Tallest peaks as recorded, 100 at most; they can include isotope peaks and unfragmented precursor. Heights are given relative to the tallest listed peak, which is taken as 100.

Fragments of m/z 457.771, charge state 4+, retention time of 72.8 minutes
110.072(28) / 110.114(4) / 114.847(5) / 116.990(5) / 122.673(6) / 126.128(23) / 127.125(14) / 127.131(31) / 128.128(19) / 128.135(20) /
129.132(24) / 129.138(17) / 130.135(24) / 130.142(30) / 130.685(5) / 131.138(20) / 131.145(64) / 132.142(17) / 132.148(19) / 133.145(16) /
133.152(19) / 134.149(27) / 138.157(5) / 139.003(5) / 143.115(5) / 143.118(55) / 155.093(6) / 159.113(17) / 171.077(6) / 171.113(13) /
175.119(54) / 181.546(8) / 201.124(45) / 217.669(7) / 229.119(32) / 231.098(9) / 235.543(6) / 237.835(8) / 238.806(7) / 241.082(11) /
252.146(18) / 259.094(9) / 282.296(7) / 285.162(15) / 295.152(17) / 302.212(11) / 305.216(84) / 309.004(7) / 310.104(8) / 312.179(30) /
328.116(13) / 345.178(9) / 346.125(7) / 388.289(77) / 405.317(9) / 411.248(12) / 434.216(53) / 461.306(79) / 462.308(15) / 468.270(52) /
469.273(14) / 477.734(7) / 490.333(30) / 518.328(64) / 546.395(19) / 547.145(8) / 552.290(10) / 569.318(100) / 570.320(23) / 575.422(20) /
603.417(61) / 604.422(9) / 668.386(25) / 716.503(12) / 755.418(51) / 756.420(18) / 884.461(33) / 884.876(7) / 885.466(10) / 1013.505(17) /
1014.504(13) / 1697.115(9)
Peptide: IK[TMTpro]GIVEESVTGVHR
Conf.: very high, 99%
Next best: -
Chemical formula: C74[13C]7H139N21[15N]2O24 | Calculated monoisotopic mass: 1827.0539 Da | Share of listed intensity explained: 74% | Bond coverage: 12 of 13 | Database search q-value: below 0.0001 | Protein's organism: Mus musculus | Precursor neutral mass: 1827.055 Da
Identified fragments:
y1: 175.119
y2: 312.179
y3: 411.248
y4: 468.270
y5: 569.318
y5²⁺: 285.162
y6: 668.386
y7: 755.418
y8: 884.461
y9: 1013.505
b2: 546.395
b3: 603.417
b3²⁺: 302.212
b4: 716.503
y2-NH3: 295.152
y5-NH3: 552.290
a3: 575.422
int. GI-CO: 143.118
int. GI: 171.113
int. VT: 201.124
int. VE: 229.119
int. EE-CO: 231.098
int. EE-H2O: 241.082
int. EE: 259.094
int. EES-H2O: 328.116
int. SVTG: 345.178
int. EES: 346.125
int. K[TMTpro]G: 490.333
immonium H: 110.072
whole tag: 305.216
reporter ion: 126.128
reporter ion: 127.125
reporter ion: 127.131
reporter ion: 128.128
reporter ion: 128.135
reporter ion: 129.132
reporter ion: 129.138
reporter ion: 130.135
reporter ion: 130.142
reporter ion: 131.138
reporter ion: 131.145
reporter ion: 132.142
reporter ion: 132.148
reporter ion: 133.145
reporter ion: 133.152
reporter ion: 134.149
y4 13C: 469.273
y5 13C: 570.320
b3 13C: 604.422
y7 13C: 756.420
y8 13C: 885.466
y9 13C: 1014.504

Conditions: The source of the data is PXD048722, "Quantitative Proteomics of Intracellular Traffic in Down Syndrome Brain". The sample is from Mus musculus. The sample: strain: Ts65Dn x B6C3F1 offspring; material: cerebral cortex synaptic fraction; extract: Triton-insoluble synaptic fraction. For digestion, trypsin was used. These spectra were measured on Orbitrap Fusion.